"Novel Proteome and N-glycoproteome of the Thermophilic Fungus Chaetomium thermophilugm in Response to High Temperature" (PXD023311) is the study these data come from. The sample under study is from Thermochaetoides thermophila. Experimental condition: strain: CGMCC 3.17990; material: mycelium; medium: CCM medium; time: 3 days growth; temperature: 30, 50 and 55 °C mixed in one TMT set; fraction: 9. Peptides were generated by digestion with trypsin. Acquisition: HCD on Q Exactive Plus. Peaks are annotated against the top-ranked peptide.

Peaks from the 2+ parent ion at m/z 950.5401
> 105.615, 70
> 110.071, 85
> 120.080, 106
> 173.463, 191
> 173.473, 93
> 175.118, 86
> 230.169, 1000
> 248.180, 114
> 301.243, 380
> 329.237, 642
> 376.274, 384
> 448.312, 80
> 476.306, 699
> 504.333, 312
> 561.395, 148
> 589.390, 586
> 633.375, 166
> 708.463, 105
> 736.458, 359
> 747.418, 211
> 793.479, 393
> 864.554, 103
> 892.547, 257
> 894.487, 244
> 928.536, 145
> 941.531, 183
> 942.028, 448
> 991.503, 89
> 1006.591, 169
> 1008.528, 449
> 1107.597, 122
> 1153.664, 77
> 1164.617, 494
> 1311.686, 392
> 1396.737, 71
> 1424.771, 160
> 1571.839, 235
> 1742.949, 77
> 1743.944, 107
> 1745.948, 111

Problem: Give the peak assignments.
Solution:
* 376.274 = y1
* 504.333 = y2
* 633.375 = y3
* 747.418 = y4
* 894.487 = y5
* 1008.528 = y6
* 1107.597 = y7
* 1164.617 = y8
* 1311.686 = y9
* 1424.771 = y10
* 1571.839 = y11
* 329.237 = b1
* 476.306 = b2
* 589.390 = b3
* 736.458 = b4
* 793.479 = b5
* 892.547 = b6
* 1006.591 = b7
* 1153.664 = b8
* 1396.737 = b10
* 991.503 = y6-NH3
* 301.243 = a1
* 448.312 = a2
* 561.395 = a3
* 708.463 = a4
* 864.554 = a6
* 941.531 = parent-H2O^2
* 942.028 = parent-NH3^2
* 120.080 = immonium F
* 230.169 = tag ion

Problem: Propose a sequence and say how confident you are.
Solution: [TMT6plex]-VFLFGVNFNEQK[TMT6plex], probability 0.99

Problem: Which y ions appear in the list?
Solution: y1, y2, y3, y4, y5, y6, y7, y8, y9, y10 and y11.

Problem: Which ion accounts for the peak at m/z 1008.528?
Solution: The annotation at m/z 1008.528 is y6, which stands for the last 6 residues (NFNEQK), charge 1+.

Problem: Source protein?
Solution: Ribosomal protein s13-like protein (CTHT_0029240, G0S836, Chaetomium thermophilum), residues 2 to 13.

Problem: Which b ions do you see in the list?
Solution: b1, b2, b3, b4, b5, b6, b7, b8 and b10.